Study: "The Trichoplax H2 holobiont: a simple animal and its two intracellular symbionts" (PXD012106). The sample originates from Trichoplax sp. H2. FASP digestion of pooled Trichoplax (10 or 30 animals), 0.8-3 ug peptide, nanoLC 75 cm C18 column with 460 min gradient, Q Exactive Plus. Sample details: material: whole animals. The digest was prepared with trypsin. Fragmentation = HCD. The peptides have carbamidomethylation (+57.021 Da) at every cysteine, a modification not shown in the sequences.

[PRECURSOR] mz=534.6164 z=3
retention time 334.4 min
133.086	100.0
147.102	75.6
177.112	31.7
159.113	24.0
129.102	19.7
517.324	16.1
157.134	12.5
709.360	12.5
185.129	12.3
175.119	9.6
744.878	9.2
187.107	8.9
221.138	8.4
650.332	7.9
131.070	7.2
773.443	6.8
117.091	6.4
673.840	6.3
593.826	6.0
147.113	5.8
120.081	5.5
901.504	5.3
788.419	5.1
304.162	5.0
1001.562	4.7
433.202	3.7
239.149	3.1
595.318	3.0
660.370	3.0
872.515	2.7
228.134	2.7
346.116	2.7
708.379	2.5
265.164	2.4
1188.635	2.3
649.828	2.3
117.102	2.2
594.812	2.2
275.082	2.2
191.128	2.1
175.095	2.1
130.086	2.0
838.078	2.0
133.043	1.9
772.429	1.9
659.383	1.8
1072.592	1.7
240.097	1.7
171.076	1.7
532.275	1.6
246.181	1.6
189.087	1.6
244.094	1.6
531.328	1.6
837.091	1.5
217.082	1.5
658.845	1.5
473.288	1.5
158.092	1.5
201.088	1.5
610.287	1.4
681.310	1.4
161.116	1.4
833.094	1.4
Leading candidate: IAACNAEVIKVEER
Estimated confidence: firm
Cleavages seen: 12 of 13
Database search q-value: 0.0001
Protein match: serine--tRNA ligase (TRIADDRAFT_25588, B3RWV6)
Protein positions: 115-128
Assignments: 157.134 -> a2, 709.360 -> y12^2, 185.129 -> b2, 175.119 -> y1, 744.878 -> y13^2, 673.840 -> y11^2, 593.826 -> y10^2, 304.162 -> y2, 1001.562 -> y8, 433.202 -> y3, 660.370 -> y5, 872.515 -> y7, 346.116 -> int(ACN), 133.043 -> immonium C(cam), 1072.592 -> y9, 532.275 -> y4, 158.092 -> y1-NH3